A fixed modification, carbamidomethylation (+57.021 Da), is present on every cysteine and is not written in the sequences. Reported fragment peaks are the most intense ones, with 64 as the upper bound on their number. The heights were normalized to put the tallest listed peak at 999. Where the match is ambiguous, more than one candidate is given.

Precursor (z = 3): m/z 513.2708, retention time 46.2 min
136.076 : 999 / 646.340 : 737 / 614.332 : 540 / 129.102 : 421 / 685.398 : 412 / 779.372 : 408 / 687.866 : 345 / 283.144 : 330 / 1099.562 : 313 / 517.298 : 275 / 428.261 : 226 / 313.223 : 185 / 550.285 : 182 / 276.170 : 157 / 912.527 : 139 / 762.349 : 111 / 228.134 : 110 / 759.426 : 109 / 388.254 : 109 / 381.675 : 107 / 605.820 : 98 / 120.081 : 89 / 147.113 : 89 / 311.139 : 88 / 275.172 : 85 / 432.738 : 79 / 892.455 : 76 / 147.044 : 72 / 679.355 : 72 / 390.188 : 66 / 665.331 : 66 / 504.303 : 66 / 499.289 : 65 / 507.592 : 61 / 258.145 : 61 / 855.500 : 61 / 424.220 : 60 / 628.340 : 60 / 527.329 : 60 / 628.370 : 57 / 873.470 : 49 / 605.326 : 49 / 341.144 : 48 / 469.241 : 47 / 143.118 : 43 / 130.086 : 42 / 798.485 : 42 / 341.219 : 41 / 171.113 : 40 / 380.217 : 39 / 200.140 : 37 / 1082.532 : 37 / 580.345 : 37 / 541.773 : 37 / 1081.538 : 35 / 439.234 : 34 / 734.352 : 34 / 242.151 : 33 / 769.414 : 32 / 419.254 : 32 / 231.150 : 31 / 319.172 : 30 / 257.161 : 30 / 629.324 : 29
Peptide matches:
#1 YFKPENIEELQK (confidence 90%)
Calculated mass: 1536.7824 Da; Intensity explained: 78%; Bond coverage: 10 of 11; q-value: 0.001; Protein: Pre-mRNA-splicing factor ATP-dependent RNA helicase-like protein cdc28 (cdc28, Q10752); Taxon: Schizosaccharomyces pombe; Observed mass: 1536.791 Da; Order not shown by the fragments: P4-E5
Peak annotations: 136.076 immonium Y | 646.340 y5 | 614.332 y10++ | 129.102 y1-H2O | 779.372 b6 | 687.866 y11++ | 283.144 a2 | 1099.562 y9 | 517.298 y4 | 550.285 y9++ | 276.170 FK internal | 762.349 b6-NH3 | 228.134 NI internal | 759.426 y6 | 388.254 y3 | 381.675 b6-NH3++ | 605.820 y10-NH3++ | 120.081 immonium F | 147.113 y1 | 311.139 b2 | 275.172 y2 | 892.455 b7 | 679.355 y11-NH3++ | 390.188 b6++ | 665.331 b5 | 499.289 y4-H2O | 507.592 parent-NH3+++ | 258.145 y2-NH3 | 873.470 y7 | 605.326 y10-H2O++ | 341.144 PEN internal | 469.241 KPEN internal | 130.086 y1-NH3 | 380.217 y6++ | 200.140 NI-CO internal | 1082.532 y9-NH3 | 541.773 y9-NH3++ | 439.234 b3 | 242.151 LQ internal | 257.161 y2-H2O

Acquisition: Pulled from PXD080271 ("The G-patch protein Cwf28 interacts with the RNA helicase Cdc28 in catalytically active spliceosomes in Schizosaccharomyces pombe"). The analysed material came from Schizosaccharomyces pombe. Experimental condition: strain: h- cwf28-TAP::KanMX4; genotype: Cwf28 C-terminally TAP-tagged; material: tandem affinity purification eluate from cells; treatment: bait: Cwf28-TAP; medium: YE + 5S, 32 °C; extract: tandem affinity purification, tryptic digest. The protease here was trypsin. Instrument and fragmentation method: LTQ Orbitrap Elite, HCD.